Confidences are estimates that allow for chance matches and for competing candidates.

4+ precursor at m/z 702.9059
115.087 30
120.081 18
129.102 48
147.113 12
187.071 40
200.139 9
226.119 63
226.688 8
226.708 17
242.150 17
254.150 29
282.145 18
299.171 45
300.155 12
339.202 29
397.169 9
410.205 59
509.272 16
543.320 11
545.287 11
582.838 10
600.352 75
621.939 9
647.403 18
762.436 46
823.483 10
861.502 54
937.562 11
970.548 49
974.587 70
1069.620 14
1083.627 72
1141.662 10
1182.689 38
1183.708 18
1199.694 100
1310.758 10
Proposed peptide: EGLQVFANLRPATVLPQLVDASTLKK
Confidence: strong, 90%
Modified residues: none
Theoretical neutral mass: 2807.5909 Da
Precursor error: +1.3 ppm
Intensity explained: 67%
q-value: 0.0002
Source protein: 3-isopropylmalate dehydrogenase (LOC101247914, A0A3Q7GDA5)
Position in protein: 138-163
Taxon: Solanum lycopersicum
Precursor neutral mass: 2807.594 Da
Peak annotations:
- 120.081: imm. F
- 129.102: y1-18
- 147.113: y1
- 187.071: b2
- 226.119: int PQ
- 242.150: int LQ
- 282.145: b3-18
- 299.171: int GLQ
- 300.155: b3
- 339.202: int LPQ
- 410.205: b4-18
- 509.272: b5-18
- 600.352: y11^2
- 647.403: y6
- 762.436: y7
- 861.502: y8
- 974.587: y9
- 1141.662: y21^2
- 1199.694: y11

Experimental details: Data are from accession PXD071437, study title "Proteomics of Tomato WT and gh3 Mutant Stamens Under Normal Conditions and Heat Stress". Species: Solanum lycopersicum. Sample conditions: strain: Micro-Tom; material: stamens from 10 mm floral buds. Enzyme used for proteolysis: trypsin. Note that the instrument was Q Exactive.